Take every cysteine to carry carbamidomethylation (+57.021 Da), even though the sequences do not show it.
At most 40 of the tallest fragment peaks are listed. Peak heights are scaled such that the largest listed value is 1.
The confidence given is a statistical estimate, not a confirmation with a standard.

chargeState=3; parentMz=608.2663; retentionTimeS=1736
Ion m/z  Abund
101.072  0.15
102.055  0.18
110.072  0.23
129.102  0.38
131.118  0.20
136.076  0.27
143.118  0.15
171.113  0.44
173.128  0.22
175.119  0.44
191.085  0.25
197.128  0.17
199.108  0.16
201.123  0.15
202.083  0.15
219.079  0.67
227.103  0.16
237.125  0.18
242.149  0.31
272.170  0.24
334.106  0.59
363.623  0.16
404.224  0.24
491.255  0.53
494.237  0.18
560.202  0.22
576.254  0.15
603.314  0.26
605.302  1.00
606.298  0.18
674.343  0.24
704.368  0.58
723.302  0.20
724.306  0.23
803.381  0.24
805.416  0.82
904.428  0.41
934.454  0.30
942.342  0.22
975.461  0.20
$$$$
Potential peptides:
* M(ox)ADPESNQETVNSSAAR (confidence 99%)
Formula: C70H115N23O32S
Error: -1.6 ppm
Bond coverage: 10 of 16
Source protein: E3 ubiquitin-protein ligase TRIP12 (Trip12, G5E870)
Position in protein: 356-372
Species: Mus musculus
Order not fixed by the main ion series: M1-A2, P4-E5, S6-Q8, S14-A16
Fragment annotation:
175.119,y1
404.224,y4
491.255,y5
605.302,y6
704.368,y7
805.416,y8
934.454,y9
219.079,b2
334.106,b3
560.202,b5
237.125,y5-H2O++
191.085,a2
173.128,internal TV-CO
199.108,internal PE-CO
201.123,internal TV
202.083,internal SN
227.103,internal PE
101.072,imm Q
102.055,imm E

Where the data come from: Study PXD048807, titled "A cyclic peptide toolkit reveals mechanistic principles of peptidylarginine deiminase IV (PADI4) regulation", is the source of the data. Taxon: Mus musculus. The sample: strain: E14 mouse embryonic stem cells; material: cell lysate; genotype: stable expression of human PADI4; extract: cyclic peptide pull-down. The digest was prepared with trypsin. Fragment spectra were generated by HCD and measured on Q Exactive.